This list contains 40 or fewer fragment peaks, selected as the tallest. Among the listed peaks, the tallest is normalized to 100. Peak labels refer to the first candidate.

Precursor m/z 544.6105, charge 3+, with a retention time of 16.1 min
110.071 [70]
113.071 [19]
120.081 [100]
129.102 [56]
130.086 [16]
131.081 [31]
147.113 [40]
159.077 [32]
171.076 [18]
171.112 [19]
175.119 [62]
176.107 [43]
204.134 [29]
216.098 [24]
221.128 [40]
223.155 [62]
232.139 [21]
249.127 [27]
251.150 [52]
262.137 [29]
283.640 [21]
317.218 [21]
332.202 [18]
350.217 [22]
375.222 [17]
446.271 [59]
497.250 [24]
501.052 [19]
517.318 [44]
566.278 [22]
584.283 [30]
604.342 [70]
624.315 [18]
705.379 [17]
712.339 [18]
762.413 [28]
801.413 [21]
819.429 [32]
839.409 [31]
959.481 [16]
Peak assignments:
| m/z | ion |
|---|---|
| 110.071 | immonium H |
| 131.081 | int(SA-CO) |
| 159.077 | int(SA) |
| 171.112 | int(LG) |
| 175.119 | y1 |
| 216.098 | int(SAG) |
| 223.155 | a2 |
| 232.139 | y2 |
| 249.127 | b4++ |
| 251.150 | b2 |
| 283.640 | b5-H2O++ |
| 332.202 | b3-H2O |
| 350.217 | b3 |
| 446.271 | y4 |
| 497.250 | b4 |
| 517.318 | y5 |
| 566.278 | b5-H2O |
| 584.283 | b5 |
| 604.342 | y6 |
| 705.379 | y7 |
| 712.339 | b7 |
| 762.413 | y8 |
| 801.413 | y9-H2O |
| 819.429 | y9 |
| 959.481 | y11-H2O |
Best hit: HIVM(ox)SAGTGGTSATLGR
Confidence: very strong, 99%
Mods: oxidation on M4 | Chemical formula: C66H114N22O24S | Monoisotopic mass: 1630.8097 Da | Matched intensity: 63% | Bond coverage: 13 of 16 | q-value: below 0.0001 | Neutral mass: 1630.810 Da

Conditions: The digestion used trypsin. Mass spectrometer Q Exactive, fragmentation HCD.